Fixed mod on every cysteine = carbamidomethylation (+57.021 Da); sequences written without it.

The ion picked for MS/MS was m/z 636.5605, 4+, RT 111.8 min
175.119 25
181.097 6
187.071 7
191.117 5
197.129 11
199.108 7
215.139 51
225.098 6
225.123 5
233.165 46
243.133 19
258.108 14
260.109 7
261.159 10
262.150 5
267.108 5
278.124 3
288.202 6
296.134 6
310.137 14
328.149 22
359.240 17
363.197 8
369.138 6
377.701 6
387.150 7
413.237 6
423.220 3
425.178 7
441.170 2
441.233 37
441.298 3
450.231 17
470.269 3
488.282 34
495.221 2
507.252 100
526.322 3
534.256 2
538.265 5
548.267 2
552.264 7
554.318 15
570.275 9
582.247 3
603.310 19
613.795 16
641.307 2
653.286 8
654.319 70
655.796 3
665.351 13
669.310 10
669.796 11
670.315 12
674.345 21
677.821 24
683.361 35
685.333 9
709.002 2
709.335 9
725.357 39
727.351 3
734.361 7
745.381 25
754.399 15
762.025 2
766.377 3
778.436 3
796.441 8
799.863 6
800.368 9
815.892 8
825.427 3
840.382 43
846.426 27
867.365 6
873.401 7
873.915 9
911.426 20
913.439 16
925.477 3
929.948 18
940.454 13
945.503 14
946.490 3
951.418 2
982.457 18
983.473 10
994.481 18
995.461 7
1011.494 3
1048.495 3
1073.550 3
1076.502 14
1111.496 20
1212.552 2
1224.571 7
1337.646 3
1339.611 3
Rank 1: unassigned
Precursor neutral mass: 2542.213 Da

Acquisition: Organism(s): Streptococcus mutans serotype C. Recorded for this sample: material: cytoplasmic membrane; medium: Terleckyj defined medium; genotype: srtA deletion. Digestion was done with trypsin. The mass spectrometer was Q Exactive HF.